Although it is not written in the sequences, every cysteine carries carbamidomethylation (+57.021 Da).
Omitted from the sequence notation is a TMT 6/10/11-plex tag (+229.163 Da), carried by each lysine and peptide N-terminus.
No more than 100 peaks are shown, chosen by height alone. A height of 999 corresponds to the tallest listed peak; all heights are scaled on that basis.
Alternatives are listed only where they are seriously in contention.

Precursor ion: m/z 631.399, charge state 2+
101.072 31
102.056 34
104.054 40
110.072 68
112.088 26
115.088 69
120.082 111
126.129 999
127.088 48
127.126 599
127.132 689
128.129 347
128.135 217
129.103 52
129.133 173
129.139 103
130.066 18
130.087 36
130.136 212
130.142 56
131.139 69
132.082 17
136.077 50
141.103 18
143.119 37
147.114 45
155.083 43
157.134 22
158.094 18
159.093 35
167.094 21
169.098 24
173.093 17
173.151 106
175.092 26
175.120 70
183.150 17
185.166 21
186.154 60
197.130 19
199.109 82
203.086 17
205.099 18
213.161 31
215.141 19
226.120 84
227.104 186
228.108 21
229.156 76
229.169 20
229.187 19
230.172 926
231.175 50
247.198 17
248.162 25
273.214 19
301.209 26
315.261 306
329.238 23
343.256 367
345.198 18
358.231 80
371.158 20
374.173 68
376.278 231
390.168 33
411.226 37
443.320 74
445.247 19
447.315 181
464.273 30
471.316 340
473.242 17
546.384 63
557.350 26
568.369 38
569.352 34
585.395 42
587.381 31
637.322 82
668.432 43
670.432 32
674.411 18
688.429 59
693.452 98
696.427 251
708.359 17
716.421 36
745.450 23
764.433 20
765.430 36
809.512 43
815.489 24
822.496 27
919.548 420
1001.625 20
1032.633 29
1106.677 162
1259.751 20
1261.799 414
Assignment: LPEFVAK - 0.99
Chemical formula: C55[13C]8H102N10[15N]2O14
Monoisotopic mass: 1260.7848 Da
Share of listed intensity explained: 68%
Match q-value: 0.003
Stretches of unproven order: none
Peak assignments:
m/z 376.278: y(1)
m/z 447.315: y(2)
m/z 546.384: y(3)
m/z 693.452: y(4)
m/z 822.496: y(5)
m/z 919.548: y(6)
m/z 343.256: b(1)
m/z 569.352: b(3)
m/z 716.421: b(4)
m/z 815.489: b(5)
m/z 315.261: a(1)
m/z 688.429: a(4)
m/z 1261.799: precursor
m/z 374.173: internal-PEF
m/z 473.242: internal-PEFV
m/z 102.056: immonium E
m/z 120.082: immonium F
m/z 230.172: cleaved tag
m/z 126.129: tag reporter
m/z 127.126: tag reporter
m/z 127.132: tag reporter
m/z 128.129: tag reporter
m/z 128.135: tag reporter
m/z 129.133: tag reporter
m/z 129.139: tag reporter
m/z 130.136: tag reporter
m/z 130.142: tag reporter
m/z 131.139: tag reporter
m/z 231.175: cleaved tag 13C

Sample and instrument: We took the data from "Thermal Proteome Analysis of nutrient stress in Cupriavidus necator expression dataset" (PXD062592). Biological source: Cupriavidus necator H16. The sample: strain: H16; material: cells. Proteins were proteolysed with trypsin. Instrument = Q Exactive. Charge deconvolution was applied to those fragments whose charge was readable.